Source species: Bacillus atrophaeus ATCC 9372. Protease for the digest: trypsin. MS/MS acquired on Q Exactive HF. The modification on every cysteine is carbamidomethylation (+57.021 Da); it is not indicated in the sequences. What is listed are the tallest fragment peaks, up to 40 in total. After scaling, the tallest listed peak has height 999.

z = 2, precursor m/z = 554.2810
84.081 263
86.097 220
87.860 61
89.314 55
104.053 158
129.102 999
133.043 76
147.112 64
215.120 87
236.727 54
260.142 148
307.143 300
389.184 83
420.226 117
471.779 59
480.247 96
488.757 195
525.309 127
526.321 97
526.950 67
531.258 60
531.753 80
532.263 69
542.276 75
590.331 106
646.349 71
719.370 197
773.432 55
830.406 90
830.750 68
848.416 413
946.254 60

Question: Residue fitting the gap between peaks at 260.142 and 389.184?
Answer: A residue mass of 129.043, that of glutamate (E), matches the observed gap of 129.042.

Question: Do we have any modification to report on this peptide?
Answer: No modifications to list.

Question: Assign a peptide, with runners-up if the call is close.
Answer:
1. MKEEGLLCK (99%)

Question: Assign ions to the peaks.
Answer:
ion	m/z
y1	147.112
y2	307.143
y3	420.226
y5	590.331
y6	719.370
y7	848.416
y8^2+	488.757
b2	260.142
b3	389.184
y1-H2O	129.102
y7-H2O	830.406
y8-NH3^2+	480.247
imm(K-NH3)	84.081
imm(L/I)	86.097
imm(M)	104.053
imm(C(cam))	133.043

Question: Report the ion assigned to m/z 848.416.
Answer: m/z 848.416: y7, the last 7 residues (EEGLLCK), charge 1+.

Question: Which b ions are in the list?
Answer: b2 and b3.

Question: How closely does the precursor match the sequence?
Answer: The calculated m/z equals 554.2805; accordingly, the error equals +0.9 ppm.